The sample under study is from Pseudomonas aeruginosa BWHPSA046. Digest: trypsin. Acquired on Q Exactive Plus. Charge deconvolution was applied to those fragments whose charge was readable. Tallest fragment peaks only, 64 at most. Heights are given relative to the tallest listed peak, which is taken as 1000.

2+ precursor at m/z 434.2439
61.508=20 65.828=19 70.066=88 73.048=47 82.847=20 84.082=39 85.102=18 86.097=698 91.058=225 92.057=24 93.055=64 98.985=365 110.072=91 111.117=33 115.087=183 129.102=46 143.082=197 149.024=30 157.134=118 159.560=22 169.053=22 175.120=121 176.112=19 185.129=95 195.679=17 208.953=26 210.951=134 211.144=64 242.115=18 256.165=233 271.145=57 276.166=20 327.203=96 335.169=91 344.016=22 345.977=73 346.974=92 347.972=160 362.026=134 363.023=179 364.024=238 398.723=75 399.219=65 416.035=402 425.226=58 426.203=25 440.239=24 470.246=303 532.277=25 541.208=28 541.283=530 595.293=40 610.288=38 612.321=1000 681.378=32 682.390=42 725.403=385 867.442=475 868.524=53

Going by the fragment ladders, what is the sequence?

Precursor m/z 434.2439, charge 2+, neutral mass 866.473 Da.

y series, read from the C-terminus, beginning at water plus a proton (19.018):
y1 175.120: +156.102 = R
y2 276.166: +101.046 = T
y4 470.246: +194.080 = a gap that could be G + H
y5 541.283: +71.037 = A
y6 612.321: +71.038 = A
y7 725.403: +113.082 = L/I
Taking the last y ion from MH+ leaves 142.08 = perhaps A + A

Reading the b ions from the N-terminus, with a proton (1.007) as the start:
b2 143.082: +142.075 = perhaps A + A
b3 256.165: +113.083 = L/I
b4 327.203: +71.038 = A

These steps get as far as <gap 142.075>LAA<gap 194.080>TR, leaving the gaps open. Mass does not tell L from I, so L stands for either.

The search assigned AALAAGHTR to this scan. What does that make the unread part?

AA accounts for the 142.075 gap (calc. 142.074).
GH accounts for the 194.080 gap (calc. 194.080).
The whole peptide comes to 866.472 Da, against 866.473 measured.

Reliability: 99%
Identified fragments: 175.120: y1 | 276.166: y2 | 470.246: y4 | 541.283: y5 | 271.145: y5++ | 612.321: y6 | 725.403: y7 | 398.723: y8++ | 143.082: b2 | 256.165: b3 | 327.203: b4 | 595.293: y6-NH3 | 115.087: a2 | 157.134: internal AL-CO | 185.129: internal AL | 86.097: immonium L/I | 110.072: immonium H